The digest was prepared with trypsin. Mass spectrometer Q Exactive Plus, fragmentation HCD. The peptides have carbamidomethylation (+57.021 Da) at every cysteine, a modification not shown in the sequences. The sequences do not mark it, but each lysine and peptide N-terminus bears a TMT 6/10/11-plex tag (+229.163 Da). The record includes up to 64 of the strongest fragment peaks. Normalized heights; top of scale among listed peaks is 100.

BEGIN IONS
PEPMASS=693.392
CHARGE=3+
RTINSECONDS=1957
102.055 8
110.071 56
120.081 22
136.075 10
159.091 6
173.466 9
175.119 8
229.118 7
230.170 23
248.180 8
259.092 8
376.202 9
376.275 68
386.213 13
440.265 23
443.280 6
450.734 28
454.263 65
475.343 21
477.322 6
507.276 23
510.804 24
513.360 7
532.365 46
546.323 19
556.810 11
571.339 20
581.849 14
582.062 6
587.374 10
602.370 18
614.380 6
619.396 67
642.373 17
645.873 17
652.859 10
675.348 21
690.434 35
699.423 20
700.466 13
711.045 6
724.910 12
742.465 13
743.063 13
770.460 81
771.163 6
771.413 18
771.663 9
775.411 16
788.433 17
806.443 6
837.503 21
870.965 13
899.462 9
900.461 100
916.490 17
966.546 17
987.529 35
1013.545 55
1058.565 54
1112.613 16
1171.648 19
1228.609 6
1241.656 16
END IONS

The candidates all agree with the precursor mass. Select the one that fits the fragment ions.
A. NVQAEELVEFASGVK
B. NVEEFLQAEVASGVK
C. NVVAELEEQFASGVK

Best fit: A
b and y ions matched in the spectrum: 15 for A, 6 for B and 8 for C.

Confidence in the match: 99%
Labelled peaks: imm E (102.06); imm F (120.08); int(VE) (229.12); tag ion (230.17); int(EE) (259.09); y1 (376.28); b2 (443.28); y2 (475.34); y3 (532.37); b3 (571.34); y4-17 (602.37); a4 (614.38); y4 (619.40); b4 (642.37); y5 (690.43); b5 (771.41); y6 (837.50); b6 (900.46); y7 (966.55); b7 (1013.55); b8 (1112.61); b9 (1241.66)